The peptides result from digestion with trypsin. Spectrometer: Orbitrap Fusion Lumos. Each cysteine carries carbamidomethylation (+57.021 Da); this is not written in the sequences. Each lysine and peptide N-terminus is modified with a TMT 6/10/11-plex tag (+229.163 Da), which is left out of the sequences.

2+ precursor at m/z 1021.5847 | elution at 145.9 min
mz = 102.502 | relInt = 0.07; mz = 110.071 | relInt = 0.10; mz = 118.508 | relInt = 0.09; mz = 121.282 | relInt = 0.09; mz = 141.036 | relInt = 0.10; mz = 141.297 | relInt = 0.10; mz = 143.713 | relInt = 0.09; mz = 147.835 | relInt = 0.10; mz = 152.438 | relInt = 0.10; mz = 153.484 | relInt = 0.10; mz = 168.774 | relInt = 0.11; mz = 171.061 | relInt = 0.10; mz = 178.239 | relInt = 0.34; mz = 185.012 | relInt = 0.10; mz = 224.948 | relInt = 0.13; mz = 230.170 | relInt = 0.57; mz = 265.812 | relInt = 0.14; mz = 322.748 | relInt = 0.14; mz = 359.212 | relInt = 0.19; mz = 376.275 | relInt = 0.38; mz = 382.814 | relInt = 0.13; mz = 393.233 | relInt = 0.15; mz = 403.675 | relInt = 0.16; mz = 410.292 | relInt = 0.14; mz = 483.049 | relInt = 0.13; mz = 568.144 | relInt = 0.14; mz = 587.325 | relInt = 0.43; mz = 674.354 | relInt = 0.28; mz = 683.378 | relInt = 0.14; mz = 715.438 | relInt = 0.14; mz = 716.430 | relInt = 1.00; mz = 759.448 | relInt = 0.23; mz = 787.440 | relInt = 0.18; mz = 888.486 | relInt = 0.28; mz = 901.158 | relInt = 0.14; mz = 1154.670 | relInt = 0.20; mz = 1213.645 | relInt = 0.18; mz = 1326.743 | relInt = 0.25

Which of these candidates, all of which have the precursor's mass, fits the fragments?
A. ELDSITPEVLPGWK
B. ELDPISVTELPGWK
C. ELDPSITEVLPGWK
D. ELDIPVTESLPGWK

The answer is A.

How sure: confident, 99%
Fragment ions: cleaved tag = 230.170 | b1 = 359.212 | y1 = 376.275 | b3 = 587.325 | b4 = 674.354 | y4 = 716.430 | a5 = 759.448 | b5 = 787.440 | b6 = 888.486 | y8 = 1154.670 | b9 = 1213.645 | b10 = 1326.743